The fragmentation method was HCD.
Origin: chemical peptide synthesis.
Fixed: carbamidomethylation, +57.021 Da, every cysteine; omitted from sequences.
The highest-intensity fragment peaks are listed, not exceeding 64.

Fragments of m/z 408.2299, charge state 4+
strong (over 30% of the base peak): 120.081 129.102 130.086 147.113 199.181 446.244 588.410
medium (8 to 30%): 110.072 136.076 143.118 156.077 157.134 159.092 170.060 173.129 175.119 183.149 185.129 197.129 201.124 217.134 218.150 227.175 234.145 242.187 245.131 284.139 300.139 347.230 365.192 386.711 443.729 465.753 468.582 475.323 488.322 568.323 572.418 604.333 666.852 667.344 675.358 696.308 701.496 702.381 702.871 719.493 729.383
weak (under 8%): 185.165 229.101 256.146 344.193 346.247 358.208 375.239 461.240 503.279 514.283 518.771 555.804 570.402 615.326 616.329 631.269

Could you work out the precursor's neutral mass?
The m/z less the proton mass (1.00728), all multiplied by 4, is 1628.890 Da.

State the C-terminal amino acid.
Lysine, K.

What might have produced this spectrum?
LIATMRSKPWPMAK
Confidence in the match: 99%

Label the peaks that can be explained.
129.102: y1-H2O; 130.086: y1-NH3; 147.113: y1; 159.092: imm W; 199.181: a2; 201.124: y2-NH3; 218.150: y2; 227.175: b2; 300.139: internal PMA; 365.192: y6²⁺; 446.244: y4; 468.582: y12³⁺; 503.279: internal MRSK; 616.329: y10²⁺; 666.852: y11²⁺; 729.383: y6

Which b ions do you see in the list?
b2.

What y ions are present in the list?
y1, y2, y4, y6, y10, y11 and y12.